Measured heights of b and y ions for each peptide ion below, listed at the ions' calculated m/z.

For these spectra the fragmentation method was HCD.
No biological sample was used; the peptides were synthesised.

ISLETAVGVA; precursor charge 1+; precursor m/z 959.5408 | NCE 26
189.123 2 y2
201.123 11 b2
246.145 4 y3
314.207 4 b3
345.213 9 y4
416.250 5 y5
443.250 24 b4
517.298 10 y6
544.298 16 b5
615.335 100 b6
646.341 2 y7
714.403 69 b7
771.425 89 b8
870.493 48 b9

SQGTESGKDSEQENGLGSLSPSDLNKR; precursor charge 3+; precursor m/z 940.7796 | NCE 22
175.119 13 y1
216.098 33 b2
415.230 17 y7++
458.746 22 y8++
515.288 14 y9++
530.341 17 y4
587.315 34 y11++
682.284 9 b13++
729.389 17 y14++
767.816 35 b15++
824.358 17 b16++
829.453 100 y7
857.940 15 y16++
890.385 12 b9
916.485 60 y8
965.977 12 y18++
996.443 23 b20++
1029.569 17 y9
1116.049 19 y21++
1159.565 20 y22++
1173.622 47 y11
1224.086 14 y23++
1303.120 21 y25++

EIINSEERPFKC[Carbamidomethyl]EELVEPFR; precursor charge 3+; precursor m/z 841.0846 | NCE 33
175.119 17 y1
243.134 62 b2
356.218 6 b3
419.240 42 y3
548.283 16 y4
647.351 21 y5
752.367 4 b12++
760.435 17 y6
853.938 14 y13++
889.478 20 y7
918.459 22 y14++
971.479 5 b8
982.980 16 y15++
1018.520 18 y8
1026.496 40 y16++
1083.518 100 y17++
1140.060 64 y18++
1178.551 12 y9
1215.600 4 b10
1306.646 4 y10
1550.767 7 y12

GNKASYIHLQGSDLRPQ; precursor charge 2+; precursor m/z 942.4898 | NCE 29
147.076 2 y1
172.072 2 b2
244.129 20 y2
300.167 6 b3
371.204 21 b4
400.230 6 y3
458.236 11 b5
513.314 94 y4
575.802 9 y10++
621.299 16 b6
628.341 5 y5
632.344 2 y11++
713.875 3 y12++
715.373 4 y6
734.383 25 b7
757.392 11 y13++
772.395 34 y7
792.910 12 y14++
820.929 26 b15++
856.958 12 y15++
869.455 4 b16++
871.442 27 b8
900.453 44 y8
913.979 2 y16++
984.526 24 b9
1013.537 49 y9
1112.585 19 b10
1150.596 100 y10
1169.606 3 b11
1256.638 2 b12
1263.680 36 y11
1371.665 37 b13
1426.744 18 y12
1484.749 2 b14
1513.776 28 y13
1584.813 13 y14
1640.850 3 b15

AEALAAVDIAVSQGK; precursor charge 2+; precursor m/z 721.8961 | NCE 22
147.113 2 y1
201.087 18 b2
204.134 12 y2
272.124 48 b3
332.193 9 y3
385.208 31 b4
419.225 39 y4
456.245 36 b5
518.293 22 y5
527.282 38 b6
586.338 8 y12++
589.330 22 y6
621.856 10 y13++
626.351 29 b7
702.414 15 y7
741.378 9 b8
817.441 72 y8
854.462 13 b9
916.510 73 y9
925.499 16 b10
987.547 100 y10
1024.567 14 b11
1058.584 92 y11
1111.599 4 b12
1171.668 17 y12
1242.705 11 y13